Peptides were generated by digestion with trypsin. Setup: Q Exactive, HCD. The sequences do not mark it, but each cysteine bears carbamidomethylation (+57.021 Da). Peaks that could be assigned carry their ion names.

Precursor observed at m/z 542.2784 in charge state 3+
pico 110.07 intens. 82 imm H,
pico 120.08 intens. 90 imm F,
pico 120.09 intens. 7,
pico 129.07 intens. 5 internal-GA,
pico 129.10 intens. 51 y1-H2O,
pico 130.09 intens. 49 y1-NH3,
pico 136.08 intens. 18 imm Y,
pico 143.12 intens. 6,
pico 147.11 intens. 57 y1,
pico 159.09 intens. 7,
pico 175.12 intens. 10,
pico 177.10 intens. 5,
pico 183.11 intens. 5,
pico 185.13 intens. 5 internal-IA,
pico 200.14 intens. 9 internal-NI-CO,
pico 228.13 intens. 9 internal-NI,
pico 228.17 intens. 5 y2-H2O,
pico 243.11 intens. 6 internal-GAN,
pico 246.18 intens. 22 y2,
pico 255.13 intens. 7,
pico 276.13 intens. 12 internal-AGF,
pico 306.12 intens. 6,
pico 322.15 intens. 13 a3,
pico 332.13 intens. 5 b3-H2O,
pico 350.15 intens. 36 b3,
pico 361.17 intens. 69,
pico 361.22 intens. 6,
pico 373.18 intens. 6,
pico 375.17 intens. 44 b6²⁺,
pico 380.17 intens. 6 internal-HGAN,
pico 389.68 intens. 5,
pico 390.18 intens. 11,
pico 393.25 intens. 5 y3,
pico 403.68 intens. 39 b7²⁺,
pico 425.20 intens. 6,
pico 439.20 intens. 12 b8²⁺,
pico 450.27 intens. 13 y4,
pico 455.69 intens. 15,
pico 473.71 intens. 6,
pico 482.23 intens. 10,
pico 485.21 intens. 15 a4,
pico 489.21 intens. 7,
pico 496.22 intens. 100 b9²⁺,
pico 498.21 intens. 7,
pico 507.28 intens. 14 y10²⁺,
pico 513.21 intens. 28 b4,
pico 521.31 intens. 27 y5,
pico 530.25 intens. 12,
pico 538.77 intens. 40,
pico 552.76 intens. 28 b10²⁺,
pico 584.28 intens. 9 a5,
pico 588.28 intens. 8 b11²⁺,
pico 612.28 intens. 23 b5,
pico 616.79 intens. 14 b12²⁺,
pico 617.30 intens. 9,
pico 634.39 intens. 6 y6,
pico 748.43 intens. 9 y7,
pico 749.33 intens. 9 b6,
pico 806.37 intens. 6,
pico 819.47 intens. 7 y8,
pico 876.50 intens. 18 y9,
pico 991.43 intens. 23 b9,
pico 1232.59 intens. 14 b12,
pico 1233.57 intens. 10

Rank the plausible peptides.
[Gln->pyro-Glu]-QTHYVHGANIAGFVK
Certainty: 0.99

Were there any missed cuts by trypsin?
None were missed.

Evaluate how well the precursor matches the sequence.
The m/z should be 542.2792 in theory, so the error is -1.5 ppm.